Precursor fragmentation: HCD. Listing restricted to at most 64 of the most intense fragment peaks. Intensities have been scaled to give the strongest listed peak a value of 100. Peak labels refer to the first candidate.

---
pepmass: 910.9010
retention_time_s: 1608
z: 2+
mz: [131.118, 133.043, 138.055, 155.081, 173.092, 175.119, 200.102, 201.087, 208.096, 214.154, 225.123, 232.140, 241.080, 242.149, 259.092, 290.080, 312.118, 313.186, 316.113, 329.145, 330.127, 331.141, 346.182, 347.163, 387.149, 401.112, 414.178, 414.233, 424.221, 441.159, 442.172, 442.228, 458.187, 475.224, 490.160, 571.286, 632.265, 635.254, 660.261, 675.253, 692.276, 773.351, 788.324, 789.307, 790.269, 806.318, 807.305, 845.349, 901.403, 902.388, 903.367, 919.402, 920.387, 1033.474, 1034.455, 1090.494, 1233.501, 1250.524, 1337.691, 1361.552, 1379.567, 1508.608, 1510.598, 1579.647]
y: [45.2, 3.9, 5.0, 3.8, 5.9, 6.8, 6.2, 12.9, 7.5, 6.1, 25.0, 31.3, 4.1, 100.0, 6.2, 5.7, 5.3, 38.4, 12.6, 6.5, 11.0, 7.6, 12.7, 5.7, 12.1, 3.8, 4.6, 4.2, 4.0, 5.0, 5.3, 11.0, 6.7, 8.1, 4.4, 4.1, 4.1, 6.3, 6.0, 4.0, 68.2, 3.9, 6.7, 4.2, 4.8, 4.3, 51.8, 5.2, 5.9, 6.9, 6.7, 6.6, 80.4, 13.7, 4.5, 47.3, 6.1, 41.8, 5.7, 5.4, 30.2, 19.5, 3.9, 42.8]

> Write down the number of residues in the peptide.
A total of 16 residues.

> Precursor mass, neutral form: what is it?
M = (m/z − 1.00728) × 2 = 1819.787 Da.

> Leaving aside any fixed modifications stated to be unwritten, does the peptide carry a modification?
Modified: yes (carbamidomethylation on C6, deamidation on N10 and carbamidomethylation on C12).

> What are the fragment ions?
imm. C(cam) = 133.04 | int(AE-CO) = 173.09 | y1 = 175.12 | int(QA) = 200.10 | int(AE) = 201.09 | a2 = 214.15 | b2-NH3 = 225.12 | y2 = 232.14 | int(EE-H2O) = 241.08 | b2 = 242.15 | int(EE) = 259.09 | int(EC[Carbamidomethyl]) = 290.08 | int(AEE-H2O) = 312.12 | b3 = 313.19 | int(QAE) = 329.15 | int(AEE) = 330.13 | int(C[Carbamidomethyl]GI) = 331.14 | y3 = 346.18 | a4 = 414.23 | b4-H2O = 424.22 | b4 = 442.23 | int(QAEE) = 458.19 | y4 = 475.22 | int(AEEC[Carbamidomethyl]) = 490.16 | y5 = 635.25 | y6-NH3 = 675.25 | y6 = 692.28 | b7 = 788.32 | y7-NH3 = 790.27 | y7 = 807.31 | y15-H2O++ = 845.35 | b8 = 901.40 | parent-NH3++ = 902.39 | y8-NH3 = 903.37 | y8 = 920.39 | y9 = 1033.47 | y10 = 1090.49 | y11-NH3 = 1233.50 | y11 = 1250.52 | y12-H2O = 1361.55 | y12 = 1379.57 | y13 = 1508.61 | y14 = 1579.65

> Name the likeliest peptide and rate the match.
LQAEEC[Carbamidomethyl]GILN[Deamidated]GC[Carbamidomethyl]ENGR (confidence 0.99)

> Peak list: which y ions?
y1, y2, y3, y4, y5, y6, y7, y8, y9, y10, y11, y12, y13 and y14.

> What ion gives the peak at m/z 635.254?
That's y5 at m/z 635.254, in other words the last 5 residues (CENGR), charge 1+.

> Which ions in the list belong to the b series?
b2, b3, b4, b7 and b8.